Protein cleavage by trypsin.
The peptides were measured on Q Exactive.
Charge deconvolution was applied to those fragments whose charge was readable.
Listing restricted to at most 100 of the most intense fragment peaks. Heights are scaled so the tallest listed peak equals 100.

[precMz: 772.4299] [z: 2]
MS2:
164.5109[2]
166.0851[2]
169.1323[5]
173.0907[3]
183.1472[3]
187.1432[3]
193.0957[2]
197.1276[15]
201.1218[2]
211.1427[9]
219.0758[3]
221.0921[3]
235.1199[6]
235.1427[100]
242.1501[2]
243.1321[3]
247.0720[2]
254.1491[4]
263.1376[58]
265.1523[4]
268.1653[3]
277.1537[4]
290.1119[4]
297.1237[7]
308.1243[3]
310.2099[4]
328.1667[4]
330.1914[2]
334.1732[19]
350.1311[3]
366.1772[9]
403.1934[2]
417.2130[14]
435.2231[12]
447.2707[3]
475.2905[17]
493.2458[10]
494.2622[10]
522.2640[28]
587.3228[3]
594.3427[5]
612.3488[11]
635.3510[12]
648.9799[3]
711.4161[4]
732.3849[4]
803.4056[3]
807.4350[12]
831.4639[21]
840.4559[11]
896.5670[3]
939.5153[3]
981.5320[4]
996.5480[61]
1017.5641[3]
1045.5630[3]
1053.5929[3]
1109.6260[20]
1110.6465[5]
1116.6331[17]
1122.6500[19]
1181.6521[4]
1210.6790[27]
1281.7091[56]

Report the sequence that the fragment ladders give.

Since the precursor at m/z 772.4299 has charge 2+, its neutral mass is 1542.845 Da.

y-ion series, C-terminus onward, starting at 19.018 (water plus a proton):
y1 166.0851: +147.0673 = F
y2 265.1523: +99.0672 = V
y4 475.2905: +210.1382 = a gap that fits L/I + P (order open)
y5 612.3488: +137.0583 = H
y6 711.4161: +99.0673 = V
y7 840.4559: +129.0398 = E
y8 939.5153: +99.0594 = V
y9 996.5480: +57.0327 = G
y10 1109.6260: +113.0780 = L/I
y11 1210.6790: +101.0530 = T
y12 1281.7091: +71.0301 = A
End of the y ladder to MH+: 262.14 = a gap that fits V + Y (order open)

Here is the b series, read from the N-terminus and starting from a proton (1.007):
b2 263.1376: +262.1303 = a gap that fits V + Y (order open)
b3 334.1732: +71.0356 = A
b4 435.2231: +101.0499 = T

These steps get as far as <262.1303>ATLGVEVH<210.1382>VF, leaving the gaps open. L = Leu or Ile.

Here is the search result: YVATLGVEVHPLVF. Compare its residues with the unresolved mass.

- YV: calculated 262.132, observed 262.1303
- PL: calculated 210.137, observed 210.1382
Peptide mass: 1542.845 Da (calculated).

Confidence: secure
Labelled peaks:
166.0851  y1
265.1523  y2
475.2905  y4
612.3488  y5
711.4161  y6
840.4559  y7
939.5153  y8
996.5480  y9
1109.6260  y10
1210.6790  y11
1281.7091  y12
263.1376  b2
334.1732  b3
435.2231  b4
417.2130  b4-H2O
587.3228  b6-H2O
235.1427  a2
173.0907  int. AT
183.1472  int. PL-CO
211.1427  int. PL
235.1199  int. HP
310.2099  int. PLV
366.1772  int. EVH
447.2707  int. VHPL